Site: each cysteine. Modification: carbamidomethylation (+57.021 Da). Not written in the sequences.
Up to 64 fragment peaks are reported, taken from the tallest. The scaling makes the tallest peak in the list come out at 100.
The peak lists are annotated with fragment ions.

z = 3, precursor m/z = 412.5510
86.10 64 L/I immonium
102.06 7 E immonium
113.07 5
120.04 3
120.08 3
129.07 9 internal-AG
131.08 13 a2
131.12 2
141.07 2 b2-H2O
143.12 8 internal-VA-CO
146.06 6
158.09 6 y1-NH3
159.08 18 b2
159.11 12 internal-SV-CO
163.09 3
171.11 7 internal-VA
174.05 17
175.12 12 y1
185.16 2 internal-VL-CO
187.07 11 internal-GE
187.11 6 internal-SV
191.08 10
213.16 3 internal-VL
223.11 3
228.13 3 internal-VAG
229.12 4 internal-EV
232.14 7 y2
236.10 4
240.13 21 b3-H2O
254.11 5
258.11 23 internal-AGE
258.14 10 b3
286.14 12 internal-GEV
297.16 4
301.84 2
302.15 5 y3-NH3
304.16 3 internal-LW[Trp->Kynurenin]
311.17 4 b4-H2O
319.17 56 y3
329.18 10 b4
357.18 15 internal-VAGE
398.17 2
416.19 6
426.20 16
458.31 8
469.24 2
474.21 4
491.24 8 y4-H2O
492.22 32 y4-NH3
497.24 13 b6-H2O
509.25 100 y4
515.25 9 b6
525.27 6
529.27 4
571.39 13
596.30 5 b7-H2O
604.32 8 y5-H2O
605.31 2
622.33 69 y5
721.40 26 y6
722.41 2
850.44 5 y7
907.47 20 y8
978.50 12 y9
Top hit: ASVAGEVLW[Trp->Kynurenin]SGR (90%)
Molecular formula: C53H86N16O18; Calculated monoisotopic mass: 1234.6306 Da; Mass error: +0.5 ppm; Bonds covered: 10 of 11; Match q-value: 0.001; Protein's organism: Sordaria macrospora; Observed mass: 1234.631 Da

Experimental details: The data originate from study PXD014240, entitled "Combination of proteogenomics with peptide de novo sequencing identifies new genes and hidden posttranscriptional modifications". Organism: Sordaria macrospora. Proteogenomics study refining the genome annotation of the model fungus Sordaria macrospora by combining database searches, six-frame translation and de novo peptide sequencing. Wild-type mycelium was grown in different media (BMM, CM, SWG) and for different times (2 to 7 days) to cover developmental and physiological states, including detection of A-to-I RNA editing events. Experimental condition: strain: R19027 (wild type); genotype: wild type; genome: PRJNA391581; material: mycelium; time: 7 days; medium: BMM liquid medium; method: trypsin digestion, pH 8. Digestion was done with trypsin.